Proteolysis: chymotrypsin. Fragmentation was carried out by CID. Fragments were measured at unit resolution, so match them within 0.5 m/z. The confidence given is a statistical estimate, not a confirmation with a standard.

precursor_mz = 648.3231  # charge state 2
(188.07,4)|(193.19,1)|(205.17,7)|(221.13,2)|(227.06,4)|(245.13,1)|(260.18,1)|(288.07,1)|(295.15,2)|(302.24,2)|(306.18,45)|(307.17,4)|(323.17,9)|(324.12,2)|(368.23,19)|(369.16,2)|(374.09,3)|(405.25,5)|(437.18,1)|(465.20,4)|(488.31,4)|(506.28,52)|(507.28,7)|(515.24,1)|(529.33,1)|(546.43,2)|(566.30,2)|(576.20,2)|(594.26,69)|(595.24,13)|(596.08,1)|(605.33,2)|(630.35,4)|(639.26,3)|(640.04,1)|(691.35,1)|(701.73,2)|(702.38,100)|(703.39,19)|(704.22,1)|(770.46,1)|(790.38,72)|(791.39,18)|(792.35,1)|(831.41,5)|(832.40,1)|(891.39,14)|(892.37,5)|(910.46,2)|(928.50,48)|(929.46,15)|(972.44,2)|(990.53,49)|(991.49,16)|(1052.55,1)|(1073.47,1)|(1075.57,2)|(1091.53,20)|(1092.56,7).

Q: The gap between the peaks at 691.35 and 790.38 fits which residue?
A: That is a gap of 99.03, so it matches valine (V) (residue mass 99.07).

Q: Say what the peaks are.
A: 205.17 y1, 306.18 y2, 405.25 y3, 506.28 y4, 702.38 y6, 831.41 y7, 928.50 y8, 221.13 b2, 368.23 b3, 465.20 b4, 594.26 b5, 691.35 b6, 790.38 b7, 891.39 b8, 990.53 b9, 1091.53 b10, 188.07 y1-NH3, 488.31 y4-H2O, 972.44 b9-H2O, 566.30 a5, 639.26 parent-H2O^2, 369.16 b3 isotope, 507.28 y4 isotope, 595.24 b5 isotope, 703.39 y6 isotope, 791.39 b7 isotope, 832.40 y7 isotope, 892.37 b8 isotope, 929.46 y8 isotope, 991.49 b9 isotope, 1092.56 b10 isotope

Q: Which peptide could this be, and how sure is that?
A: GYFPEPVTVTW
How sure: high

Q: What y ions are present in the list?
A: y1, y2, y3, y4, y6, y7 and y8.

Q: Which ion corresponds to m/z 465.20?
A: The ion observed at m/z 465.20 is b4. It represents the first 4 residues (GYFP), charge 1+.